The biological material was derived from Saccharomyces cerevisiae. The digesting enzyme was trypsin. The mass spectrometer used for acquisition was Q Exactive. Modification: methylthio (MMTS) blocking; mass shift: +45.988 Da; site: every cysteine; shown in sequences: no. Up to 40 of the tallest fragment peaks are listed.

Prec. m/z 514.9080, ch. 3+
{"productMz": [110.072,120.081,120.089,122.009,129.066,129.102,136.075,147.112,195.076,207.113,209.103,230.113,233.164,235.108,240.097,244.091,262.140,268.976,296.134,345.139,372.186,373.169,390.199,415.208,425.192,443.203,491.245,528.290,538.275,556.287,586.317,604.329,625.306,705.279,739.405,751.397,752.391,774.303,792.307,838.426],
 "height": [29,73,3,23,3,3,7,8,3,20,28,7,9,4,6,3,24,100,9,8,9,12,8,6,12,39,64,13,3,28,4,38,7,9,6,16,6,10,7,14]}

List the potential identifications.
* HASFLCSFITQDK (99%)

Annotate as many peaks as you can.
147.11 y1, 262.14 y2, 390.20 y3, 491.25 y4, 604.33 y5, 751.40 y6, 838.43 y7, 209.10 b2, 296.13 b3, 443.20 b4, 556.29 b5, 705.28 b6, 129.10 y1-H2O, 372.19 y3-H2O, 373.17 y3-NH3, 586.32 y5-H2O, 425.19 b4-H2O, 538.28 b5-H2O, 774.30 b7-H2O, 415.21 a4, 528.29 a5, 207.11 int SF-CO, 230.11 int TQ, 235.11 int SF, 244.09 int QD, 345.14 int TQD, 110.07 H immonium, 120.08 F immonium

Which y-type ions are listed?
y1, y2, y3, y4, y5, y6 and y7.